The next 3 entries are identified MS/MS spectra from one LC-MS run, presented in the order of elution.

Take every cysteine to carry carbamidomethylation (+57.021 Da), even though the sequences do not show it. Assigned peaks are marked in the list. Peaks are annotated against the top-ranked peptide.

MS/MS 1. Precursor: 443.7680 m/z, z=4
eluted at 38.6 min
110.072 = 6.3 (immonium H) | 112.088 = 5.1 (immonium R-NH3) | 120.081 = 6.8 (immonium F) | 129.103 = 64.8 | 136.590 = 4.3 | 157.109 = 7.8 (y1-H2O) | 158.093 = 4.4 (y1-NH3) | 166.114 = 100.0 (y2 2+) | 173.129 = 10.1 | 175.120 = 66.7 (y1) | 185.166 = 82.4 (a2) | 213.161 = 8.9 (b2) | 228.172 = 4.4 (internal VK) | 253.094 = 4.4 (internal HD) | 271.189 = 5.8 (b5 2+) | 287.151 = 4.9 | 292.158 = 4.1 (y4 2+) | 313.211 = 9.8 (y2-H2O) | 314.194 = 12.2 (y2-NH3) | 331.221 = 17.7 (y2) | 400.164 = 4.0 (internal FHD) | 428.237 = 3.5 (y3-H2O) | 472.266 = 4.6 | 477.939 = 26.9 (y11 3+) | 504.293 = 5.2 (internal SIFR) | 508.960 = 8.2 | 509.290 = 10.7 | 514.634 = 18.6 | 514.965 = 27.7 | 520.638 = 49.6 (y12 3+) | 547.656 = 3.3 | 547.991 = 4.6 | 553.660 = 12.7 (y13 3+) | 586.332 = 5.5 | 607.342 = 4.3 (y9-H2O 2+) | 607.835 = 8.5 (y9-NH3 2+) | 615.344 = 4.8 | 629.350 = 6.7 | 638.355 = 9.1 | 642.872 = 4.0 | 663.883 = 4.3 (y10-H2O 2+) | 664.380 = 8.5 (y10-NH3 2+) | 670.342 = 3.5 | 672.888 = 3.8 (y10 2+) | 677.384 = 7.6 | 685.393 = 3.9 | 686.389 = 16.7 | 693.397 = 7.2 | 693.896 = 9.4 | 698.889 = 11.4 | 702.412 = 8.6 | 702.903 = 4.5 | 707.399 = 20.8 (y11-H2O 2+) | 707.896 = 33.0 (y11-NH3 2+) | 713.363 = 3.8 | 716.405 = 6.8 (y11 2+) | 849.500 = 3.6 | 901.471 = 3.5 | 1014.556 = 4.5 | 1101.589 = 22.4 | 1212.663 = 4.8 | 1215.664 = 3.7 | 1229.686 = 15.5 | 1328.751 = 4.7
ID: LVKSIFRVVFHDRR
Chance of being right: 0.99

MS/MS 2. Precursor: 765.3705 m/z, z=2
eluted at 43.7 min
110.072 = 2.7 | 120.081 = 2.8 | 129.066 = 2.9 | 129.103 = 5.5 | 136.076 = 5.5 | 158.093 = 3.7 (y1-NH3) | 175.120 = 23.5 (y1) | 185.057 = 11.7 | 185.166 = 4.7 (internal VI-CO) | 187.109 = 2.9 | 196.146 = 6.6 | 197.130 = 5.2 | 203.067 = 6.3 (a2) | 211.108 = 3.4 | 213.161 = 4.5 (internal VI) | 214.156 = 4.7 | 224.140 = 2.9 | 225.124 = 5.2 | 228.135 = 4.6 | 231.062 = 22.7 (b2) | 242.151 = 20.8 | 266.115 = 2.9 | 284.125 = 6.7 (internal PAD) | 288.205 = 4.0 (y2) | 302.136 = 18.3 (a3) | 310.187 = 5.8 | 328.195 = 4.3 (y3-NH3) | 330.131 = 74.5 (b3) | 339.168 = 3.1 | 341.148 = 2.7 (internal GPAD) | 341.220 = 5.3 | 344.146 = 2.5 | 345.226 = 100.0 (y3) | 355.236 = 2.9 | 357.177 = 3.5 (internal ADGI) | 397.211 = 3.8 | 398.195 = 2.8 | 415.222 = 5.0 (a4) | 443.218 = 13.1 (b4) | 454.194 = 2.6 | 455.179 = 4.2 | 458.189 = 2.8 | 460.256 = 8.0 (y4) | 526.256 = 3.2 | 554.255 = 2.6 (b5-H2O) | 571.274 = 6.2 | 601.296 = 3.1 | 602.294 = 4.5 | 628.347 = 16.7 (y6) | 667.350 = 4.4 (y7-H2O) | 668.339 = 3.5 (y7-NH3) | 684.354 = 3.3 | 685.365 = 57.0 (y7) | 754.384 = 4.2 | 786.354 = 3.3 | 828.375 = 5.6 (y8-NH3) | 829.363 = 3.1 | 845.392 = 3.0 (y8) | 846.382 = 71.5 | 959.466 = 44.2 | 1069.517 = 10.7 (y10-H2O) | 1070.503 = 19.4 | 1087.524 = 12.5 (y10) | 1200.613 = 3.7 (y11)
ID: DDVIQ(deam)ICGPADGIR
Chance of being right: 0.99

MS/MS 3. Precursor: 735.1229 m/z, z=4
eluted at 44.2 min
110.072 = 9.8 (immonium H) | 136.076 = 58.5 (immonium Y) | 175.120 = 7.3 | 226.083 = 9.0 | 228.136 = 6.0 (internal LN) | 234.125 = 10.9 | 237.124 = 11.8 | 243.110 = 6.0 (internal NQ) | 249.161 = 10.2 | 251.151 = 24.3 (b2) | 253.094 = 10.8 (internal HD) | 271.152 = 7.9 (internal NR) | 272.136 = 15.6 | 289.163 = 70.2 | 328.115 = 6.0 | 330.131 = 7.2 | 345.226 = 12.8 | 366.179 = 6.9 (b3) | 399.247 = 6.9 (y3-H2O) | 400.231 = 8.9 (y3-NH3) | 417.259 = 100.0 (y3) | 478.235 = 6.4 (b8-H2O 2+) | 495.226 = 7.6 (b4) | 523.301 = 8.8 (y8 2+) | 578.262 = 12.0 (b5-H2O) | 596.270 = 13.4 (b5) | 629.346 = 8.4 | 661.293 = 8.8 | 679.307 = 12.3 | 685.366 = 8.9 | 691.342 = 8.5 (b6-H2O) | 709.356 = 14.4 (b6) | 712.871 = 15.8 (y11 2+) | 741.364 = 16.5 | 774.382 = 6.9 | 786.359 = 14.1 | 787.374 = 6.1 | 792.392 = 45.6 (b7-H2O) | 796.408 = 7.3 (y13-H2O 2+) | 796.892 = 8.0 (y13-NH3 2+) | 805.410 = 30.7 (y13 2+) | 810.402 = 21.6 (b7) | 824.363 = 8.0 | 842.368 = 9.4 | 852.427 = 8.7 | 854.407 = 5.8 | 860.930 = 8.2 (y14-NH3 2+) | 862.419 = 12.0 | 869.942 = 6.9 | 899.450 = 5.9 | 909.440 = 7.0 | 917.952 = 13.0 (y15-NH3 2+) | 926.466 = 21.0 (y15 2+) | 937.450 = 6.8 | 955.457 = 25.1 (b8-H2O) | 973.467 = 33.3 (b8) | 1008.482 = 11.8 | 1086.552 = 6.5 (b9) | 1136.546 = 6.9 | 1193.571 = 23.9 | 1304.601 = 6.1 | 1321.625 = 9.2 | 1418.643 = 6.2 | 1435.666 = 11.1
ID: LHDETLTYLNQGQSYEIRMLDNRK
Chance of being right: 0.99

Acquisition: Organism(s): Homo sapiens. Digestion enzyme: trypsin. Fragmentation | HCD.